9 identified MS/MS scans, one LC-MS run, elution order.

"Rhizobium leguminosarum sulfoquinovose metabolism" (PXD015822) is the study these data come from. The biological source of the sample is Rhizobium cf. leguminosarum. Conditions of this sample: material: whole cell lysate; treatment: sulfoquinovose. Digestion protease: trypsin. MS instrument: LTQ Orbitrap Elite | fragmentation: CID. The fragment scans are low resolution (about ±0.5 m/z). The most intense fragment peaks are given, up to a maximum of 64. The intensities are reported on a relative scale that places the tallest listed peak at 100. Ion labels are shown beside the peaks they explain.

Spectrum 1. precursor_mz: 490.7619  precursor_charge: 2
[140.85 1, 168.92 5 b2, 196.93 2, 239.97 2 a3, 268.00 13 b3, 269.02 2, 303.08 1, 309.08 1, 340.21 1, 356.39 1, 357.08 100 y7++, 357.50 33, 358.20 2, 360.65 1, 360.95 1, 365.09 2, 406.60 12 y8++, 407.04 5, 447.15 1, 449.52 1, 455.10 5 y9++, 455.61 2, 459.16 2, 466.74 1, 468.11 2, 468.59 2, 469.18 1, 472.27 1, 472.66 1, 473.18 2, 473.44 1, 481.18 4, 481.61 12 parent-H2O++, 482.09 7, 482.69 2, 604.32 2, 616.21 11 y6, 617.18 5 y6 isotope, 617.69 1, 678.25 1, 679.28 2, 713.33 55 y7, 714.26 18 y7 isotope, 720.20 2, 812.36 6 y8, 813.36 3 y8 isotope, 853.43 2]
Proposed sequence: APVPPSEAGR
Confidence in the match: confident
Mods: none
Calculated monoisotopic mass: 979.5087 Da
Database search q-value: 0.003
Protein match: NADH-quinone oxidoreductase subunit E (HLI17_07265, A0A7Y2R2H1)
Residues: 226-235
Order taken from the database: P5-R10

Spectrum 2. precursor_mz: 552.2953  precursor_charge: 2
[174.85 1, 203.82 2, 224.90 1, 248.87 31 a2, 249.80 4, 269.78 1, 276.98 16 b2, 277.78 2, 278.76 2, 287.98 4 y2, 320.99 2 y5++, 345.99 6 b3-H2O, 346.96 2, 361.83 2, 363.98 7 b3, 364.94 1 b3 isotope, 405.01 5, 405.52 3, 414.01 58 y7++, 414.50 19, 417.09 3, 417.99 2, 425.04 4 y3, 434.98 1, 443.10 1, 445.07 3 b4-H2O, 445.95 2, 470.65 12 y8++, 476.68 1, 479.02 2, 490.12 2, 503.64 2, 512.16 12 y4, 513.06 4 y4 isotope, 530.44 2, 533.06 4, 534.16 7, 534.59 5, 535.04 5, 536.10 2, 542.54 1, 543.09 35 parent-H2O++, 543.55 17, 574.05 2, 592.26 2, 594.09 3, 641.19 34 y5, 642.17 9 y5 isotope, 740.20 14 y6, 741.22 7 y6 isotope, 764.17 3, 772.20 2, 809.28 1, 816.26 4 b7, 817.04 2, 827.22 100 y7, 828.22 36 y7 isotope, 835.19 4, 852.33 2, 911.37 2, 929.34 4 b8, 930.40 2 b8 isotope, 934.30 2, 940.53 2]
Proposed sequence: YLSVESHIR
Confidence in the match: confident
Mods: none
Calculated monoisotopic mass: 1102.5771 Da
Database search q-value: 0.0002
Order taken from the database: none

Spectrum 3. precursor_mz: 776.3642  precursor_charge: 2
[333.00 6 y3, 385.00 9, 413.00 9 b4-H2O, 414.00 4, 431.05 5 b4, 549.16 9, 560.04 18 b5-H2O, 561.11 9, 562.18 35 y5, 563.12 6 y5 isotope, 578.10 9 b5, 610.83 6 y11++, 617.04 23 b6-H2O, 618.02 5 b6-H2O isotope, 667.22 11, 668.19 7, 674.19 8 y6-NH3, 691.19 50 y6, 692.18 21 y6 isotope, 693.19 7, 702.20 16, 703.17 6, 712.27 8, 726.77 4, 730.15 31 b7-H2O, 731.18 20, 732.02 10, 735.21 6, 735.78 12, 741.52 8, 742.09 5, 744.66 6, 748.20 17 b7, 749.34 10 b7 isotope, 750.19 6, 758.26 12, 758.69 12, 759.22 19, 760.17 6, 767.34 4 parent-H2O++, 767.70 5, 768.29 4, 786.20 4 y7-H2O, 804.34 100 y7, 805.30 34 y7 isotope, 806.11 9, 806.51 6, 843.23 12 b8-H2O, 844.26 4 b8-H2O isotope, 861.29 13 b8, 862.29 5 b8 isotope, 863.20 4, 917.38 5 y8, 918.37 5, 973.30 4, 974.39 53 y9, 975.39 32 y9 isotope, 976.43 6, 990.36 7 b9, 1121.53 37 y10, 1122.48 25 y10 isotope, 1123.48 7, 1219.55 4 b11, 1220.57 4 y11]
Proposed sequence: ESDVM[+15.9949]GIIETQGEK
Confidence in the match: confident
Mods: oxidation on M5
Calculated monoisotopic mass: 1550.7134 Da
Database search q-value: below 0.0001
Protein match: Co-chaperonin GroES (groES, A0A179BMW0)
Residues: 87-100
Order taken from the database: E1-D3, T10-Q11, G12-K14

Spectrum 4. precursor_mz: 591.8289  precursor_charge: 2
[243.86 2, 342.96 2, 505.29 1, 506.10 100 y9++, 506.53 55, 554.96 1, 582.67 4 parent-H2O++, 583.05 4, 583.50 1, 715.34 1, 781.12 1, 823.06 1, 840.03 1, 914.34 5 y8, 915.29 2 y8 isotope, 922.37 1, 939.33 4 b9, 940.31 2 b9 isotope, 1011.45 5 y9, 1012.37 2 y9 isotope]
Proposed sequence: GNPPFEVVVPK
Confidence in the match: fairly confident
Mods: none
Calculated monoisotopic mass: 1181.6445 Da
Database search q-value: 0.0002
Order taken from the database: G1-N2, P4-V9, P10-K11

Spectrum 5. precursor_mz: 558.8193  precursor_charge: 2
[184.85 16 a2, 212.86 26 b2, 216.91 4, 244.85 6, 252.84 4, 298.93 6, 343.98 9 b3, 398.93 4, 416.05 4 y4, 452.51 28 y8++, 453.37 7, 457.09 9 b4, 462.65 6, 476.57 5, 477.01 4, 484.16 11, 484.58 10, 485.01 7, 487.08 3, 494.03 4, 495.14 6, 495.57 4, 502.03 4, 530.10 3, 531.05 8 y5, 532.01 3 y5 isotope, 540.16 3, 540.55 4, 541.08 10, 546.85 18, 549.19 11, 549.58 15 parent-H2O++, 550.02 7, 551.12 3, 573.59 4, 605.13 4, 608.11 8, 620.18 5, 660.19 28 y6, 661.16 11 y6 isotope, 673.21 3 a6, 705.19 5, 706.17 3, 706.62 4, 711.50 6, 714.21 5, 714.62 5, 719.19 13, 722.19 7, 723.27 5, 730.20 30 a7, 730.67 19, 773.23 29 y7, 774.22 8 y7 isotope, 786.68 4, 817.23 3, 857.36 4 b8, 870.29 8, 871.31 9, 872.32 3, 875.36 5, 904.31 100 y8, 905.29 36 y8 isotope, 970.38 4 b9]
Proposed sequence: LVMIEDGVLK
Confidence in the match: confident
Mods: none
Calculated monoisotopic mass: 1115.6260 Da
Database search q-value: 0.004
Order taken from the database: L1-V2, G7-V8

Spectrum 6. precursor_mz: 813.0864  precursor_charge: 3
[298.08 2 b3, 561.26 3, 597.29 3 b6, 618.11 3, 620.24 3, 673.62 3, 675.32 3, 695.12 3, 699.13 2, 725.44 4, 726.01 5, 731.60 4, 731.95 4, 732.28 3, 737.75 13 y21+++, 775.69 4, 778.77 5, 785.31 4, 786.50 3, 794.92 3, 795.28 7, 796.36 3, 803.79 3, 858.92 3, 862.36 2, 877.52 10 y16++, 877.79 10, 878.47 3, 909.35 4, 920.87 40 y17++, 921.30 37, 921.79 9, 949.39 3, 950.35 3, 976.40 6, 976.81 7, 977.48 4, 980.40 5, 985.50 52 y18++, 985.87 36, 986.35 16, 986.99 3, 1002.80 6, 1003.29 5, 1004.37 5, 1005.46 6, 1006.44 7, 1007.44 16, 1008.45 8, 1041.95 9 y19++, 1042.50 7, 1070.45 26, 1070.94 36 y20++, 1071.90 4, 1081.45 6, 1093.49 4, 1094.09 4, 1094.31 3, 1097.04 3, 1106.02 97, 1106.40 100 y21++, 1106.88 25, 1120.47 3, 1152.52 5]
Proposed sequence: LIAGLESPTEGLIFFGDEDASKK
Confidence in the match: fairly confident
Mods: none
Calculated monoisotopic mass: 2436.2424 Da
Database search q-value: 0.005
Order taken from the database: P8-K23

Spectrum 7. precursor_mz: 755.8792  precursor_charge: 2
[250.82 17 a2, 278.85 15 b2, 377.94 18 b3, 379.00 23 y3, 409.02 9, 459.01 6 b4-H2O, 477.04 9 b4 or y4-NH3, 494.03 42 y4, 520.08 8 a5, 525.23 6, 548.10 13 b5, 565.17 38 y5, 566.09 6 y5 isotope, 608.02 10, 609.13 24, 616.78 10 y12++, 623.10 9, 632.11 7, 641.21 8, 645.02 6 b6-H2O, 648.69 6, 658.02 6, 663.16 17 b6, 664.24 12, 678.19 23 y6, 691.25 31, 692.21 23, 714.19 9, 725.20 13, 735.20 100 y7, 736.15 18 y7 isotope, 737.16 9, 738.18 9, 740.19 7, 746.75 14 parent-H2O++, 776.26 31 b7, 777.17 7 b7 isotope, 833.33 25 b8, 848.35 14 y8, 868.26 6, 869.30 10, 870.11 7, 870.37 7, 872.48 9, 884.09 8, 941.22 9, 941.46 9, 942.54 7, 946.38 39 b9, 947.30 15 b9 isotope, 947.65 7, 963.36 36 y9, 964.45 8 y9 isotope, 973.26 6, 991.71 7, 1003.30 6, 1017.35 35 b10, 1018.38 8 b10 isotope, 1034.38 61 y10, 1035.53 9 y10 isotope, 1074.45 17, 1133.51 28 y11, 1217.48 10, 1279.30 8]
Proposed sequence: DYVVADIGLADFGR
Confidence in the match: confident
Mods: none
Calculated monoisotopic mass: 1509.7464 Da
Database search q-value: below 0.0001
Order taken from the database: D1-Y2, F12-R14

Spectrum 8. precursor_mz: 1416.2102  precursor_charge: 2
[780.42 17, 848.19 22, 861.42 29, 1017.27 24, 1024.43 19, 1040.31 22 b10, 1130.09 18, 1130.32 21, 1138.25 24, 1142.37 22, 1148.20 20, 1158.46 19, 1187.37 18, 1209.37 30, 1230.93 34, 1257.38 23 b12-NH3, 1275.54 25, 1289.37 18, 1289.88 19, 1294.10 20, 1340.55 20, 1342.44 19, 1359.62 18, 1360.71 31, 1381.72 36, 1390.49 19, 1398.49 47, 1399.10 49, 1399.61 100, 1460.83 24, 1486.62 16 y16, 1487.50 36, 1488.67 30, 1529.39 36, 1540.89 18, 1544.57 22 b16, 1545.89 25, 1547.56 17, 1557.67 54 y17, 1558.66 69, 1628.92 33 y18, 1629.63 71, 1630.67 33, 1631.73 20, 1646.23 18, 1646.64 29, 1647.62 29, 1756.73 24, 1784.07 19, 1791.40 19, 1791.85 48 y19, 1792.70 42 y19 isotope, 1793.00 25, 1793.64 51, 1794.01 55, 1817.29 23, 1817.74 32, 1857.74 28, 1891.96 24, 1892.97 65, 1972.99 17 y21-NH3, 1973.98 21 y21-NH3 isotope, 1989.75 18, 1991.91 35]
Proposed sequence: NQIDQGADVVYAAAGATGLGVLQTAADNK
Confidence in the match: fairly confident
Mods: none
Calculated monoisotopic mass: 2830.4097 Da
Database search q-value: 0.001
Order taken from the database: N1-V10, A14-A16, T17-K29

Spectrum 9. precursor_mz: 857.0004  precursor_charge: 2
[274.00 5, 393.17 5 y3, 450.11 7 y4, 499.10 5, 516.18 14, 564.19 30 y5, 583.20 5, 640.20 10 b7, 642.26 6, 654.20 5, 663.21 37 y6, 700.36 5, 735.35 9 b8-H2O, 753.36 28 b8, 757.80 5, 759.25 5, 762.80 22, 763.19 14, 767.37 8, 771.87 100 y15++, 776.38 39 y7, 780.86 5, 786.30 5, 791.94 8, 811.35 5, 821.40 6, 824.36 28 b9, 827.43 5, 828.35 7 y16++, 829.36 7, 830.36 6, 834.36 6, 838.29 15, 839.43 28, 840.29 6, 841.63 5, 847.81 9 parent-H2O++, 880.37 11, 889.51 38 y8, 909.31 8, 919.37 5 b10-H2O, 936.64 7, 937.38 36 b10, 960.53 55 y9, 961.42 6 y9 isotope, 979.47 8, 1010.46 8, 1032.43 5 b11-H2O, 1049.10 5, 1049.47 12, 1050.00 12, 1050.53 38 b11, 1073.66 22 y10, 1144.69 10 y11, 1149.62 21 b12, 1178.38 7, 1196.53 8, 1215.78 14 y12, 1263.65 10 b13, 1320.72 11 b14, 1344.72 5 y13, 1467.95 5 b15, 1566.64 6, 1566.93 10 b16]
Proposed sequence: GIPTEAAIALIVNGFVK
Confidence in the match: confident
Mods: none
Calculated monoisotopic mass: 1711.9873 Da
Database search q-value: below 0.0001
Order taken from the database: P3-T4